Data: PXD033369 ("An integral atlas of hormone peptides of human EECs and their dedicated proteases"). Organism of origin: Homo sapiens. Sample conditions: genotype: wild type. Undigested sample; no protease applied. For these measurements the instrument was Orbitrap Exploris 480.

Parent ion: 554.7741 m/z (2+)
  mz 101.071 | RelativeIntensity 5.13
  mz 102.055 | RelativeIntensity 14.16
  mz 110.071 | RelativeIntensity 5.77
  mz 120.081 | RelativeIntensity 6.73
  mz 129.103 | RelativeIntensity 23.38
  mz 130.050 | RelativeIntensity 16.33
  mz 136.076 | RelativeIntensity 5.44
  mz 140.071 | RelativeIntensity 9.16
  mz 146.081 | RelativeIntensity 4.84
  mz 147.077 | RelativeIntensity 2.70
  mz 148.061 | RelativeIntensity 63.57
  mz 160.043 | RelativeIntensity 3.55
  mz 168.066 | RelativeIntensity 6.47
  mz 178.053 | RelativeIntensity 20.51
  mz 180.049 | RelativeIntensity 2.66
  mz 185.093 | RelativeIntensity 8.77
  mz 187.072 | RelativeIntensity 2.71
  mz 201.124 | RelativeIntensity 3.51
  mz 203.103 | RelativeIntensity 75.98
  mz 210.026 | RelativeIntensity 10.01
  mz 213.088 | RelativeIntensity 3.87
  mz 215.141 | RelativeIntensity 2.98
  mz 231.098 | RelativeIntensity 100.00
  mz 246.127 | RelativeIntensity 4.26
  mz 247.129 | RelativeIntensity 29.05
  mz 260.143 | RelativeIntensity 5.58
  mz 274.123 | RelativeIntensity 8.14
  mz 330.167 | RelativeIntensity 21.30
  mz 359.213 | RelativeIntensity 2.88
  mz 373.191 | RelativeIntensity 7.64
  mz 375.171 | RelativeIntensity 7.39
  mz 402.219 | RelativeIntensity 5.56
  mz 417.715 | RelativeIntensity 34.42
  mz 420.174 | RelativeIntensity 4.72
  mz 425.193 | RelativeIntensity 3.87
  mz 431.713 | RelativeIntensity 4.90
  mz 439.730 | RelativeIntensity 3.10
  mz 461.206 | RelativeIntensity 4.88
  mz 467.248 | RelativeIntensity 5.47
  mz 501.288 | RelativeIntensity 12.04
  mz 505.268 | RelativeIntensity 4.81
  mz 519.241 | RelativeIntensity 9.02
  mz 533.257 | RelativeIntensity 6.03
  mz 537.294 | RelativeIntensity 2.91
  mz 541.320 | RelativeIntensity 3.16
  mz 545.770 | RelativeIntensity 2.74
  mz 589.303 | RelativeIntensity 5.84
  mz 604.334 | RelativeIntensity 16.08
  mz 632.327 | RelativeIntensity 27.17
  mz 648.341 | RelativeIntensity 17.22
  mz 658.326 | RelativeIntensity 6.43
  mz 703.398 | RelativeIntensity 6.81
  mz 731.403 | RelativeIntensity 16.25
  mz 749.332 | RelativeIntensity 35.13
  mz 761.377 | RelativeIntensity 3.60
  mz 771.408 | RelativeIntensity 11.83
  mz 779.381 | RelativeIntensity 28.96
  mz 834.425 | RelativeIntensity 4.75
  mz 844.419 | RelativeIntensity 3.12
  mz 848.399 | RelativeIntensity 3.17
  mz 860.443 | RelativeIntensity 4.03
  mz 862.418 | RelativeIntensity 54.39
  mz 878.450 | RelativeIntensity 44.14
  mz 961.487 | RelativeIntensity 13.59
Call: TEVMKC[Carbamidomethyl]IVE - 0.99
Mass error: +2.9 ppm | Explained intensity: 70% | Bonds covered: 7 of 8 | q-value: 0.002 | Protein match: Chromogranin-A (CHGA, P10645) | Position in protein: 30-38 | Protein's organism: Homo sapiens | Stretches of unproven order: T1-E2
Peak labels: 102.055 -> imm(E) | 130.050 -> y1-H2O | 148.061 -> y1 | 203.103 -> a2 | 213.088 -> b2-H2O | 231.098 -> b2 | 246.127 -> int. C[Carbamidomethyl]I-CO | 247.129 -> y2 | 260.143 -> int. MK | 274.123 -> int. C[Carbamidomethyl]I | 330.167 -> b3 | 359.213 -> int. VMK | 373.191 -> int. C[Carbamidomethyl]IV | 375.171 -> b6²⁺ | 402.219 -> int. KC[Carbamidomethyl]I | 420.174 -> int. MKC[Carbamidomethyl] | 431.713 -> b7²⁺ | 439.730 -> y7²⁺ | 461.206 -> b4 | 501.288 -> int. KC[Carbamidomethyl]IV | 519.241 -> int. VMKC[Carbamidomethyl] | 533.257 -> int. MKC[Carbamidomethyl]I | 545.770 -> p-H2O²⁺ | 589.303 -> b5 | 648.341 -> y5 | 749.332 -> b6 | 761.377 -> y6-H2O | 779.381 -> y6 | 834.425 -> a7 | 860.443 -> y7-H2O | 862.418 -> b7 | 878.450 -> y7 | 961.487 -> b8